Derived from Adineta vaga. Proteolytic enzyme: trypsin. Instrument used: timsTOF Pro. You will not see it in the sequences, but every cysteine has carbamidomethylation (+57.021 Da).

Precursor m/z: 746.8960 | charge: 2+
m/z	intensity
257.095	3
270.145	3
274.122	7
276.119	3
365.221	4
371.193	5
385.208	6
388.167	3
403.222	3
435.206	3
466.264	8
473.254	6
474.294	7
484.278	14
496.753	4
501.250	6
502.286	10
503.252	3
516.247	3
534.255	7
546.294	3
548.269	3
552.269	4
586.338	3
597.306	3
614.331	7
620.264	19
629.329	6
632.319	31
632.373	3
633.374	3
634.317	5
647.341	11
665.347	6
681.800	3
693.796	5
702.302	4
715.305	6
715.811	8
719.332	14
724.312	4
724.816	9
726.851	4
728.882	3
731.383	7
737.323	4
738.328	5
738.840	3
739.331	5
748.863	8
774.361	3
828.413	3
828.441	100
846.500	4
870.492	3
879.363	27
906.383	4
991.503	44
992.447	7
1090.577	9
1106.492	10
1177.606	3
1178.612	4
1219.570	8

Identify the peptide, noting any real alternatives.
1) ITTSVYPVPSICR [near certain]

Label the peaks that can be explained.
632.319 y5, 731.383 y6, 828.441 y7, 991.503 y8, 1090.577 y9, 1177.606 y10, 403.222 b4, 502.286 b5, 665.347 b6, 385.208 b4-H2O, 484.278 b5-H2O, 647.341 b6-H2O, 474.294 a5, 1178.612 y10 13C
Probable co-eluting peptide: LCLNICVGESGDR (2+), giving 274.122 b2, 501.250 b4, 614.331 b5, 620.264 y6, 719.332 y7, 774.361 b6, 879.363 y8, 992.447 y9, 1106.492 y10, 1219.570 y11